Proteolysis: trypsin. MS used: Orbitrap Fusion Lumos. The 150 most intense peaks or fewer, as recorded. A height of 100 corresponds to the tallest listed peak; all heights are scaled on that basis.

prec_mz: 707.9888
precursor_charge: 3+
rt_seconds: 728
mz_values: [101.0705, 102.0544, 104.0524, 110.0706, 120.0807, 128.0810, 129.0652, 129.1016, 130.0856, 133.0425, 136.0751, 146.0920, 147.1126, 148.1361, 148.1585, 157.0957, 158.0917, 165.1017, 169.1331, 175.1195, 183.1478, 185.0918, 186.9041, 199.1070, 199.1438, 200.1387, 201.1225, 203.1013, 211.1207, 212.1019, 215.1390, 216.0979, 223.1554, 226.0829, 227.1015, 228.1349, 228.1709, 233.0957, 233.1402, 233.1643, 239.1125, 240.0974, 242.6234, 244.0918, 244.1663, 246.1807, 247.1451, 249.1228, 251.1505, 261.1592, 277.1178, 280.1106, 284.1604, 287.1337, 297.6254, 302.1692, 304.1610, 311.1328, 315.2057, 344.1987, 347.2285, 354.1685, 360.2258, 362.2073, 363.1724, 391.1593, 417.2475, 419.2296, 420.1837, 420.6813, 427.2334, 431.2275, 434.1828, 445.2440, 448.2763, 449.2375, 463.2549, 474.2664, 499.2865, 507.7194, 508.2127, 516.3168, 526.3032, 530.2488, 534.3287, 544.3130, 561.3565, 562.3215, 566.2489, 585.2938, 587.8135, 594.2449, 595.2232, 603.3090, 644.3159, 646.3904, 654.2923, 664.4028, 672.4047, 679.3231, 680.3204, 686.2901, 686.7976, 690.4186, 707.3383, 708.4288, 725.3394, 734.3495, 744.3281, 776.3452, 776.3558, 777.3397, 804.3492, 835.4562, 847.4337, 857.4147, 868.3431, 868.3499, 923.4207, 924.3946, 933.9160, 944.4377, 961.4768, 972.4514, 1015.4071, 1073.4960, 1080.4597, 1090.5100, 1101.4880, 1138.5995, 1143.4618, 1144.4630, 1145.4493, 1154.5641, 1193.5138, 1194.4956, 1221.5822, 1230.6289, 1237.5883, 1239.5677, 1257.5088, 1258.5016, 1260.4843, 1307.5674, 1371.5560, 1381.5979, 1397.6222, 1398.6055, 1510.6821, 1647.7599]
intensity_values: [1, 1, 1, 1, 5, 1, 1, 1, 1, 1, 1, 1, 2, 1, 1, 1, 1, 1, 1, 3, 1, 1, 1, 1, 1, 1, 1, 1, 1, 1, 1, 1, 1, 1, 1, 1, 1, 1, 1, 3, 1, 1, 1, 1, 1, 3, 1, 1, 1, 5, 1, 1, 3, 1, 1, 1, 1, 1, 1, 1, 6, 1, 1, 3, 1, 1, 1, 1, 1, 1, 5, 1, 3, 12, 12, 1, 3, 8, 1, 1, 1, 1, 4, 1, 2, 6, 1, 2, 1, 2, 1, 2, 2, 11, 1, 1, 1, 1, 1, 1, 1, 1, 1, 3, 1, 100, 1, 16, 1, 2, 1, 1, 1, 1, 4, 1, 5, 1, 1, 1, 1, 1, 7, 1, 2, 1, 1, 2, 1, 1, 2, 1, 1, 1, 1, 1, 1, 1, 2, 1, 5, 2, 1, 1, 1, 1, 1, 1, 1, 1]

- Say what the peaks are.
  175.1195: y1, 304.1610: y2, 417.2475: y3, 474.2664: y4, 603.3090: y5, 734.3495: y6, 847.4337: y7, 961.4768: y8, 1090.5100: y9, 1237.5883: y10, 1397.6222: y11, 1647.7599: y13, 725.3394: b6, 363.1724: b6²⁺, 158.0917: y1-NH3, 287.1337: y2-NH3, 585.2938: y5-H2O, 1073.4960: y9-NH3, 239.1125: b2-H2O, 240.0974: b2-NH3, 311.1328: b3-NH3, 594.2449: b5-H2O, 595.2232: b5-NH3, 297.6254: b5-H2O²⁺, 354.1685: b6-H2O²⁺, 868.3431: b7-NH3, 434.1828: b7-H2O²⁺, 1015.4071: b8-NH3, 507.7194: b8-H2O²⁺, 508.2127: b8-NH3²⁺, 1143.4618: b9-H2O, 1257.5088: b10-H2O, 686.2901: b11-NH3²⁺, 101.0705: a1, 200.1387: internal NL-CO, 216.0979: internal EN-CO, 223.1554: internal HL-CO, 226.0829: internal EN-H2O, 228.1349: internal NL, 244.0918: internal EN, 249.1228: internal FE-CO, 251.1505: internal HL, 277.1178: internal FE, 391.1593: internal FEN, 102.0544: immonium E, 104.0524: immonium M, 110.0706: immonium H, 120.0807: immonium F, 133.0425: immonium C(cam), 686.7976: b11-NH3²⁺+i, 1144.4630: b9-H2O+i, 1258.5016: b10-H2O+i

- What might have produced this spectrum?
  - QQAM(+15.99)HLC(+57.02)FENLMEGIER | secure, 99%

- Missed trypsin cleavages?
  The peptide contains none.

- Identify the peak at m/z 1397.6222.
  m/z 1397.6222 corresponds to y11, i.e. the last 11 residues (CFENLMEGIER), charge 1+.